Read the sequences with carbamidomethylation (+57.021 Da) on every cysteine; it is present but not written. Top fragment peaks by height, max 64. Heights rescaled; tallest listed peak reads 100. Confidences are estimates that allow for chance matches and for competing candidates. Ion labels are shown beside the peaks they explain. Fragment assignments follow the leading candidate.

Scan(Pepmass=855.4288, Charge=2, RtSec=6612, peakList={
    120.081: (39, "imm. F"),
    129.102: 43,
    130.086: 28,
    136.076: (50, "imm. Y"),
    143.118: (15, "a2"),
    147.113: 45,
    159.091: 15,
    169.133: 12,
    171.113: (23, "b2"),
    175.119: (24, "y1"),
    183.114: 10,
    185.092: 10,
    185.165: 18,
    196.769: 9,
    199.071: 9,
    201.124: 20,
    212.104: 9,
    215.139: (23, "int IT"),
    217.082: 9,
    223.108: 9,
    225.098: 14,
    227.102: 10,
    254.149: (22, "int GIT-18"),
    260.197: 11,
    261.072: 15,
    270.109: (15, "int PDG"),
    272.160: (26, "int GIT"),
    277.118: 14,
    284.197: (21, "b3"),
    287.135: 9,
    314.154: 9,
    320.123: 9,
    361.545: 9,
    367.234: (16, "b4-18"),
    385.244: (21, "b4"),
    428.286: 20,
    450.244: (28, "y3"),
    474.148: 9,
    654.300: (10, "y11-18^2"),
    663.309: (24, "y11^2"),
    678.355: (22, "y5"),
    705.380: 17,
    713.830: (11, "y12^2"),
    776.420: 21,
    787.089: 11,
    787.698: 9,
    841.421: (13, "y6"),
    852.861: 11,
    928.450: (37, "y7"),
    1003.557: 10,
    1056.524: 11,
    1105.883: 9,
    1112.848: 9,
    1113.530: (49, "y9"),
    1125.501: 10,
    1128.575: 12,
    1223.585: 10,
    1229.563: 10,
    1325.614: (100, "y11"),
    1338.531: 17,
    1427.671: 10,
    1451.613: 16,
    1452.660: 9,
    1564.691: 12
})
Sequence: LGITPDGQSYLDQFR [confident]
Calculated monoisotopic mass: 1708.8420 Da; Mass error: +0.6 ppm; Share of listed intensity explained: 50%; Bond coverage: 9 of 14; Order not shown by the fragments: L1-G2, P5-D6, G7-Q8, L11-D12, Q13-F14

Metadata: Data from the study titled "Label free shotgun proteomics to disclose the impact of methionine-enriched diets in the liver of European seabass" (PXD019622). The origin of the sample is Dicentrarchus labrax. enzyme=trypsin. For these measurements the instrument was Q Exactive.